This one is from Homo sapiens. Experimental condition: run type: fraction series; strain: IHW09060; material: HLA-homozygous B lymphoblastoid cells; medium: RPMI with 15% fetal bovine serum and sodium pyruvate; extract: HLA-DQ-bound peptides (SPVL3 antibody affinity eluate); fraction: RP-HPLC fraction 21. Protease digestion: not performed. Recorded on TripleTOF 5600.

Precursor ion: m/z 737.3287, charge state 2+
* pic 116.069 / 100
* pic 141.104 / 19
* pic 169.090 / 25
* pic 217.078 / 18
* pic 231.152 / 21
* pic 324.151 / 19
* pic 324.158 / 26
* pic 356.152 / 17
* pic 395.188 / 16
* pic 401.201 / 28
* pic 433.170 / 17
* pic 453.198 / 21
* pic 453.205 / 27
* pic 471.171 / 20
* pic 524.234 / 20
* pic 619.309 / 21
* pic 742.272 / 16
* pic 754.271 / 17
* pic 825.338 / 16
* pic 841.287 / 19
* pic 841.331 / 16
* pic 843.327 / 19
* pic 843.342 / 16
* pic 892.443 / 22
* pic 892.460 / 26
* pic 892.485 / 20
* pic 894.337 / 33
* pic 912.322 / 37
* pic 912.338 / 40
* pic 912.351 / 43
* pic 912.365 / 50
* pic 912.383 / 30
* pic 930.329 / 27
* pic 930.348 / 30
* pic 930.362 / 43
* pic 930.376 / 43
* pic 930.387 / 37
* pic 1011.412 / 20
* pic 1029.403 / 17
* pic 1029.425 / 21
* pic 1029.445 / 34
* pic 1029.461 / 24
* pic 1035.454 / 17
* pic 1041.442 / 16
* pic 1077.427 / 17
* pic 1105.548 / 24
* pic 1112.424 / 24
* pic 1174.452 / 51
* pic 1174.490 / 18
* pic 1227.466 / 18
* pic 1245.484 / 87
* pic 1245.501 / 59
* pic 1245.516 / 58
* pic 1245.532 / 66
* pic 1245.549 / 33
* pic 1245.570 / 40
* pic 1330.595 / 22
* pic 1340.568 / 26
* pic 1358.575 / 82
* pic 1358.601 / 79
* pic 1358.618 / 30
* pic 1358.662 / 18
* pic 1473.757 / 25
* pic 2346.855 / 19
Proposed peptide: APPEEDCTSVTDLP [99%]
Modifications: none | Elemental formula: C61H96N14O26S | Calculated mass: 1472.6341 Da | Share of listed intensity explained: 31% | Bond coverage: 8 of 13 | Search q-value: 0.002 | Order not shown by the fragments: A1-E4, D6-C7, T11-D12
Fragment assignments: 116.07 = y1, 395.19 = b4, 524.23 = b5, 742.27 = b7, 843.33 = b8, 930.35 = b9, 1029.43 = b10, 1245.50 = b12, 1358.58 = b13, 825.34 = b8-H2O, 912.34 = b9-H2O, 1011.41 = b10-H2O, 1112.42 = b11-H2O, 1227.47 = b12-H2O, 1340.57 = b13-H2O, 141.10 = a2, 1330.60 = a13, 324.16 = internal PPE, 453.20 = internal PPEE, 471.17 = internal PEED